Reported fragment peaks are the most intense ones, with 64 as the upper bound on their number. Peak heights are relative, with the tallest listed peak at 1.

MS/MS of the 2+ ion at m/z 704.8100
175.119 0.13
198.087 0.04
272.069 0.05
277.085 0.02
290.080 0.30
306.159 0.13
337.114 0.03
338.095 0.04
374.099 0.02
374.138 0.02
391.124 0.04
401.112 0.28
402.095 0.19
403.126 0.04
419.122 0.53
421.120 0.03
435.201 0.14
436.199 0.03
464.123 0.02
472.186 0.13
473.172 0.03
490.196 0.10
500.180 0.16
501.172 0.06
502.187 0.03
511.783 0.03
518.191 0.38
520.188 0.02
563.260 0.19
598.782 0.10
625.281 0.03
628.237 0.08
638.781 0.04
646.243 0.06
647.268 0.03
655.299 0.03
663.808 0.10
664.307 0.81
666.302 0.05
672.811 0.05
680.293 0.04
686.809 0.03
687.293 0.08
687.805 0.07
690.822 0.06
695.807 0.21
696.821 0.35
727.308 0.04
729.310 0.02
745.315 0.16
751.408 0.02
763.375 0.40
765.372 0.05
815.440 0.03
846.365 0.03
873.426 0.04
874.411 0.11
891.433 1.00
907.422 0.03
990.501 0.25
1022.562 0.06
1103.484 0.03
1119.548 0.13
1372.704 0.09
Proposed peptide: (carb)-N(deam)MEVQVTQEMR, 99%
PTMs: carbamylation on the N-terminus and deamidation on N1; Molecular formula: C55H93N17O22S2; Protein's organism: Homo sapiens; Order not fixed by the main ion series: N1-M2
Peak labels: {"175.12": "y1", "272.07": "b2-H2O", "290.08": "b2", "306.16": "y2", "391.12": "a3", "401.11": "b3-H2O", "402.10": "b3-NH3", "419.12": "b3", "435.20": "y3", "490.20": "a4", "500.18": "b4-H2O", "518.19": "b4", "563.26": "y4", "628.24": "b5-H2O", "646.24": "b5", "664.31": "y5", "695.81": "p-H2O 2+", "727.31": "b6-H2O", "745.32": "b6", "763.38": "y6", "846.37": "b7", "873.43": "y7-H2O", "874.41": "y7-NH3", "891.43": "y7", "990.50": "y8", "1119.55": "y9"}

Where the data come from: Organism: Homo sapiens. Enzyme used for proteolysis: trypsin. Which fragmentation method? HCD.